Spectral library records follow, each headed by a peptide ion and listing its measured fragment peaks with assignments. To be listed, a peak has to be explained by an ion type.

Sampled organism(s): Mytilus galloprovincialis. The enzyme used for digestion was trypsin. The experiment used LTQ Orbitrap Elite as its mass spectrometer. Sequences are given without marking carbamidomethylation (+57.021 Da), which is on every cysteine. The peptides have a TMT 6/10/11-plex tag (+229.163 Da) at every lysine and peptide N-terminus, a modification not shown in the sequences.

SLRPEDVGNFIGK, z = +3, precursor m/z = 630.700
120.0808,67 Imm-F
230.1706,100 intact tag
342.1293,17 PED internal
376.2765,21 y1
433.2981,95 y2
546.3827,55 y3
569.3616,50 b3-NH3
693.4506,18 y4
864.5076,21 y6
910.4843,48 b6-NH3
927.5064,34 b6
963.5797,31 y7
1066.5682,9 b8-NH3
1083.5944,11 b8
1169.6428,16 a9
1180.6169,14 b9-NH3
1197.6431,39 b9
1304.6995,12 y10
1316.7152,23 a10
1327.6672,8 b10-NH3
1344.6993,24 b10
Confidence: 0.98